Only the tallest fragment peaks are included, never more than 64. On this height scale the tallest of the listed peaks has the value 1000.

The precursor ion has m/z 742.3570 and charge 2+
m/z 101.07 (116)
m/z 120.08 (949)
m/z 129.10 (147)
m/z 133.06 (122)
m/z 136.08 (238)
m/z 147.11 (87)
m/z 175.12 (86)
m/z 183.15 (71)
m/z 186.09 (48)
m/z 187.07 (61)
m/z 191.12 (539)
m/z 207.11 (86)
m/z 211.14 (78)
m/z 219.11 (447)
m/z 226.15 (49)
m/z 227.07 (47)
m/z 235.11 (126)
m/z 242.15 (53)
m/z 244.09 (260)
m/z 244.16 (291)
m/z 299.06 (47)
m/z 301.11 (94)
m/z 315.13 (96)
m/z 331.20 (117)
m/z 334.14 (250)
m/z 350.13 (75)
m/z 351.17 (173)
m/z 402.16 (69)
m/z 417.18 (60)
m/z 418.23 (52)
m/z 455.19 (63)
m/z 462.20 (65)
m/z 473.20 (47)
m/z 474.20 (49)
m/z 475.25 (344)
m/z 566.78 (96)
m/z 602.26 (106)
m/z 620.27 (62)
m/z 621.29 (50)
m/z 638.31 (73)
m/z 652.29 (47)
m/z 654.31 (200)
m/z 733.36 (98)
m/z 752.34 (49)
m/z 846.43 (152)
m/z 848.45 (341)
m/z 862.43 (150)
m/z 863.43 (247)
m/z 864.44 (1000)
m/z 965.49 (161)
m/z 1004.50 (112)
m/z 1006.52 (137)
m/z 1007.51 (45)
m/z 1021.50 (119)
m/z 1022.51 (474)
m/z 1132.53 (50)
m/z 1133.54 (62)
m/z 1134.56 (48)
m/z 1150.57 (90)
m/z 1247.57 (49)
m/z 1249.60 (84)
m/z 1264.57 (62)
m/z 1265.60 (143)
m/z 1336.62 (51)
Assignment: FADQGTP[Oxidation]LYGSSPK [70%]
Marked peaks: 147.11 -> y1; 244.16 -> y2; 331.20 -> y3; 418.23 -> y4; 475.25 -> y5; 638.31 -> y6; 864.44 -> y8; 965.49 -> y9; 1022.51 -> y10; 1150.57 -> y11; 1265.60 -> y12; 1336.62 -> y13; 219.11 -> b2; 334.14 -> b3; 462.20 -> b4; 620.27 -> b6; 129.10 -> y1-H2O; 226.15 -> y2-H2O; 621.29 -> y6-NH3; 846.43 -> y8-H2O; 1004.50 -> y10-H2O; 1133.54 -> y11-NH3; 566.78 -> y11-H2O(2+); 602.26 -> b6-H2O; 191.12 -> a2; 186.09 -> int. QG; 187.07 -> int. AD; 244.09 -> int. DQ; 301.11 -> int. DQG; 315.13 -> int. ADQ; 402.16 -> int. DQGT; 101.07 -> immonium Q; 120.08 -> immonium F; 136.08 -> immonium Y

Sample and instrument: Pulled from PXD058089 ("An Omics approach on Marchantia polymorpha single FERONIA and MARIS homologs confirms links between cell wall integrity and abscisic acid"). Material from Marchantia polymorpha was analysed. Sample conditions: run type: fraction series; material: thallus with rhizoids; pooled conditions: Tak-1, Tak-2, Mpfer-1, Mpmri-1; extract: strong cation exchange fractionation; fraction: SCX fraction 5. Protein digestion was performed with trypsin. These are HCD spectra acquired on Q Exactive Plus.